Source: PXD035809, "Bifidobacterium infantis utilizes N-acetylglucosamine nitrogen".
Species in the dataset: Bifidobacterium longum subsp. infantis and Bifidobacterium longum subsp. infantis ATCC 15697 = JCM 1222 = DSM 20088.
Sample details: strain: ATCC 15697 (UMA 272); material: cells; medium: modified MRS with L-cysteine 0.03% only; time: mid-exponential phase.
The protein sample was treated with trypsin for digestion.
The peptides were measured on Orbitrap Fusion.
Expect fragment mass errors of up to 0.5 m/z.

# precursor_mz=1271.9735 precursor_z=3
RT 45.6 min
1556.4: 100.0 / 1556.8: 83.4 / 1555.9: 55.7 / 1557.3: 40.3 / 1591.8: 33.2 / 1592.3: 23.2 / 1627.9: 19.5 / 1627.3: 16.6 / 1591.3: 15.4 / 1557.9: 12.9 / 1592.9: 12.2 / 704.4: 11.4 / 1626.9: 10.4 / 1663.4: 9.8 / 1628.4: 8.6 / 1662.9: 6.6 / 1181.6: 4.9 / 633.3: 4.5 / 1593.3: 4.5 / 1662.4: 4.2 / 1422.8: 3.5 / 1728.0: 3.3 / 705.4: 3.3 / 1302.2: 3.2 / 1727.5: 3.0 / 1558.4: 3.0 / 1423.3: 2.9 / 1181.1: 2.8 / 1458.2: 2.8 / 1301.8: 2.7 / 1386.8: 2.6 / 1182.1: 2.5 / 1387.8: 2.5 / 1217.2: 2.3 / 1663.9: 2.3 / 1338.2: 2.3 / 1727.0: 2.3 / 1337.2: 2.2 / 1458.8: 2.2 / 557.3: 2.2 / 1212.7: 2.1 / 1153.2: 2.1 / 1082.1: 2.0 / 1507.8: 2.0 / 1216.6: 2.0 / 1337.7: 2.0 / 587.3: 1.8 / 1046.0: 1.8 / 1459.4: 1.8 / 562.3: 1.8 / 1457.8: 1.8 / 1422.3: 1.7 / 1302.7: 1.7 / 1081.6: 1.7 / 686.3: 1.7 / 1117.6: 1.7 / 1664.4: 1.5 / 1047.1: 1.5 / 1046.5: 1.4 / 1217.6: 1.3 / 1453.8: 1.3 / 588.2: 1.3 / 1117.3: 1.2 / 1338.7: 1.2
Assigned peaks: y23++ 1181.1 | y26++ 1301.8 | y27++ 1337.2 | y28++ 1386.8 | y32++ 1555.9 | y33++ 1591.3 | y34++ 1626.9 | y35++ 1662.4 | y36++ 1727.0 | b6 633.3 | b7 704.4 | b13 1212.7 | b34++ 1663.4 | b7 iso1 705.4
Proposed peptide: FDVEAAAPVAAVAAVAGAAAPAEEEKDEFDVILSAVGDK
Estimated confidence: probable, 90%
Other candidates: none found
Modifications: none; Elemental formula: C169H265N41O59; Theoretical neutral mass: 3812.8996 Da; Bond coverage: 10 of 38; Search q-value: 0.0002; Protein: Large ribosomal subunit protein bL12 (rplL, B7GNG8); Location: 32-70; Order taken from the database: F1-V3, P8-A11, A14-A16, G17-S34, A35-K39